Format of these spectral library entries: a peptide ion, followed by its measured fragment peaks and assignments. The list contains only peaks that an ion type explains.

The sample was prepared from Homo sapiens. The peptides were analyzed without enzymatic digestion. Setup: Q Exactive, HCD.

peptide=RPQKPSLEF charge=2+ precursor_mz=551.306
468.766|100 b(8)++
277.118|66 y(2)-H2O
807.482|48 b(7)
510.314|41 b(4)
542.301|35 precursor-H2O++
166.086|33 y(1)
404.245|31 b(7)++
459.761|30 b(8)-H2O++
779.488|28 a(7)
120.081|23 F immonium
395.240|21 b(7)-H2O++
936.526|20 b(8)
382.219|20 b(3)
254.161|19 b(2)
243.134|17 int(LE)
676.388|17 b(6)-H2O
542.794|17 precursor-NH3++
592.297|16 y(5)
185.092|16 int(PS)
215.139|11 int(LE-CO)
694.398|11 b(6)
427.218|10 int(PSLE)
295.129|9 y(2)
157.097|8 int(PS-CO)
167.081|7 int(PS-H2O)
280.165|7 int(PSL-H2O)
201.124|7 int(SL)
945.503|7 y(8)
298.177|6 int(PSL)
347.702|6 b(6)++
Conf.: 99%

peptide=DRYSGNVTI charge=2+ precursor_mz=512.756
693.294|100 b(6)
764.367|88 a(7)
792.362|79 b(7)
233.149|70 y(2)
132.102|48 y(1)
447.210|25 b(8)++
893.406|18 b(8)
438.697|15 b(8)-NH3++
136.075|14 Y immonium
875.400|11 b(8)-H2O
503.750|10 precursor-H2O++
347.152|8 b(6)++
201.123|8 int(VT)
865.416|8 a(8)
579.253|7 b(5)
665.296|7 a(6)
215.139|5 y(2)-H2O
438.202|4 b(8)-H2O++
522.230|4 b(4)
272.136|3 b(2)
Conf.: 99%